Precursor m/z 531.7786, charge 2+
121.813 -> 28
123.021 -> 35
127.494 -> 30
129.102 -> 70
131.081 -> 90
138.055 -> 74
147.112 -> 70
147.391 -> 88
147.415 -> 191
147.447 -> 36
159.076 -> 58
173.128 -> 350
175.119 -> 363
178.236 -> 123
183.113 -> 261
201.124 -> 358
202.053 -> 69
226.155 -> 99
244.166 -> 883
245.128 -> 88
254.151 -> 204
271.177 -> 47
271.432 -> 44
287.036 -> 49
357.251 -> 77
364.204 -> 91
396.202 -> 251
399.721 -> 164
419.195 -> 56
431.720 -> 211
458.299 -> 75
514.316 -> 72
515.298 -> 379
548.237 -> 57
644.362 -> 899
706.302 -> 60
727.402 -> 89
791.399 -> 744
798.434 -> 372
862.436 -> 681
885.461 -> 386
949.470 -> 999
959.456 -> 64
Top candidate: LSAM[Oxidation]GETLPK
Chance of being right: 99%
Other possibilities: nothing close
Mass error: -0.0 ppm; Bond coverage: 8 of 9; Source protein: Uncharacterized protein LOC113492256 (LOC113492256, A0A7E5VB19); Location: 168-177; Observed mass: 1061.543 Da; Stretches of unproven order: G5-E6
Fragment ions:
129.10,y1-H2O
131.08,internal SA-CO
147.11,y1
159.08,internal SA
173.13,a2
183.11,b2-H2O
201.12,b2
226.16,y2-H2O
244.17,y2
254.15,b3-H2O
357.25,y3
364.20,y7-CH4SO^2
396.20,y7^2
399.72,y8-CH4SO^2
419.20,b4
431.72,y8^2
458.30,y4
644.36,y6
706.30,b7
727.40,y7-CH4SO
791.40,y7
798.43,y8-CH4SO
862.44,y8
949.47,y9

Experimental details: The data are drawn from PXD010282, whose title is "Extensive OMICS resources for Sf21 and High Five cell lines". Organisms in this study: Spodoptera frugiperda and Trichoplusia ni. Recorded for this sample: strain: High Five; material: cells; extract: tryptic peptides, high pH reversed-phase prefractionated; method: MaxQuant Andromeda peak list, HCD FTMS. Peptides were produced with trypsin as the protease. Fragments with a clear isotope pattern were recalculated as singly charged ions.